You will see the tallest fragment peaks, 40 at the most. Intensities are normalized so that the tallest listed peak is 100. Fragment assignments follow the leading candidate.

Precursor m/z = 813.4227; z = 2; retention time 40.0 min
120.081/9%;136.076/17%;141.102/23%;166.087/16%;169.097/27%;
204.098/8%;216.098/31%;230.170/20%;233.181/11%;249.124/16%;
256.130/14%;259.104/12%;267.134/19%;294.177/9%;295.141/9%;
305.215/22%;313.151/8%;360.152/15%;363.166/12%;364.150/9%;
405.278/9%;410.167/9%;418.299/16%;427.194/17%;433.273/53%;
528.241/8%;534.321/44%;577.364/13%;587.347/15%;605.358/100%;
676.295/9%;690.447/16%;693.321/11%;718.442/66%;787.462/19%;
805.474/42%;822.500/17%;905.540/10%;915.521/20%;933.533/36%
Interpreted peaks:
166.087	y(1) +F
267.134	y(2) +T
693.321	y(7)
433.273	b(1) +[TMTpro]-Q
534.321	b(2) +T
605.358	b(3) +A
718.442	b(4) +I
805.474	b(5) +S
933.533	b(6) +Q
249.124	y(2)-18
363.166	y(3)-18
364.150	y(3)-17
676.295	y(7)-17
587.347	b(3)-18
787.462	b(5)-18
915.521	b(6)-18
405.278	a(1)
577.364	a(3)
690.447	a(4)
905.540	a(6)
141.102	int(PA-28)
169.097	int(PA)
216.098	int(SQ)
256.130	int(PAS)
259.104	int(SGN)
295.141	int(SQP-18)
313.151	int(SQP)
360.152	int(SGNT)
427.194	int(PASGN)
528.241	int(PASGNT)
120.081	Imm-F
305.215	tag ion
Likeliest peptide: [TMTpro]-QTAISQPASGNTF, probability 0.99
Modifications: a TMTpro tag on the N-terminus; Molecular formula: C64[13C]7H113N17[15N]2O24; Theoretical neutral mass: 1624.8381 Da; Cleavages seen: 8 of 12; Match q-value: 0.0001; Source protein: Ubiquitin-associated protein 2-like (UBAP2L, Q14157); Organism: Homo sapiens; Peptide ends: one end was not made by the enzyme

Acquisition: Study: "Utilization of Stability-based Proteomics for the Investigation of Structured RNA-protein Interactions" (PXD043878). In terms of species, the sample is from Homo sapiens. Experimental condition: strain: LNCaP; material: nuclear lysate. The protein sample was treated with trypsin for digestion. MS2 spectra: HCD, acquired on Orbitrap Exploris 480.